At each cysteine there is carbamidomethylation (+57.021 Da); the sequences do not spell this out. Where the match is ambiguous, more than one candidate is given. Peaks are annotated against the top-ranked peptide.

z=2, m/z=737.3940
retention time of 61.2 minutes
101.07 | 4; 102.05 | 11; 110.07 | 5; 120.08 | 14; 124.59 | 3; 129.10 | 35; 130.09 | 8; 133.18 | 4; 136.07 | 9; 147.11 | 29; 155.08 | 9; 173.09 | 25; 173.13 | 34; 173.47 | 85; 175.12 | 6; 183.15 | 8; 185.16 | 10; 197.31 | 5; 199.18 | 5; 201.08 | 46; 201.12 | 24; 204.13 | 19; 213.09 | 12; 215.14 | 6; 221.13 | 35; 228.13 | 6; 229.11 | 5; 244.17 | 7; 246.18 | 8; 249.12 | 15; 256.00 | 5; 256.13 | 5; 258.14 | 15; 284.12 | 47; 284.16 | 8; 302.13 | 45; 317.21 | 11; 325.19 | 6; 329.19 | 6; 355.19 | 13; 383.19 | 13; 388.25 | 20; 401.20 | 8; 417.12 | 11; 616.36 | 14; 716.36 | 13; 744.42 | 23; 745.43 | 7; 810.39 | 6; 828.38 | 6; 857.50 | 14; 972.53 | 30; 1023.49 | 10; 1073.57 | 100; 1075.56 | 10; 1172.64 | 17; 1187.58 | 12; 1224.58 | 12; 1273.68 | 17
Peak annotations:
| m/z | ion |
|---|---|
| 147.11 | y1 |
| 246.18 | y2 |
| 317.21 | y3 |
| 388.25 | y4 |
| 616.36 | y6 |
| 744.42 | y7 |
| 857.50 | y8 |
| 972.53 | y9 |
| 1073.57 | y10 |
| 1172.64 | y11 |
| 1273.68 | y12 |
| 201.08 | b2 |
| 302.13 | b3 |
| 401.20 | b4 |
| 129.10 | y1-H2O |
| 130.09 | y1-NH3 |
| 284.12 | b3-H2O |
| 383.19 | b4-H2O |
| 173.09 | a2 |
| 173.13 | int TV-CO |
| 201.12 | int TV |
| 229.11 | int DL |
| 101.07 | imm Q |
| 102.05 | imm E |
Possible identities:
#1 AETVTDLQEVAAVK - secure
PTMs: none
Elemental formula: C63H108N16O24
Calculated mass: 1472.7722 Da
Share of listed intensity explained: 59%
Bond coverage: 11 of 13
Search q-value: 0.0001
Measured neutral mass: 1472.773 Da
Order not fixed by the main ion series: A1-E2, E9-V10

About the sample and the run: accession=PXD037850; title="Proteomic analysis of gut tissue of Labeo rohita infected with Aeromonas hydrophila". Taxon: Labeo rohita. SDS lysis, FASP trypsin digestion, C18 tip cleanup; 1 ug peptides on Easy-nLC 1200 with Orbitrap Fusion, 120 min gradient, DDA, label-free quantification. Experimental condition: material: intestine tissue; treatment: vehicle (PBS injection); time: 48 hours post infection. Peptides were produced with trypsin as the protease. The spectra come from Orbitrap Fusion, and fragmentation was by HCD.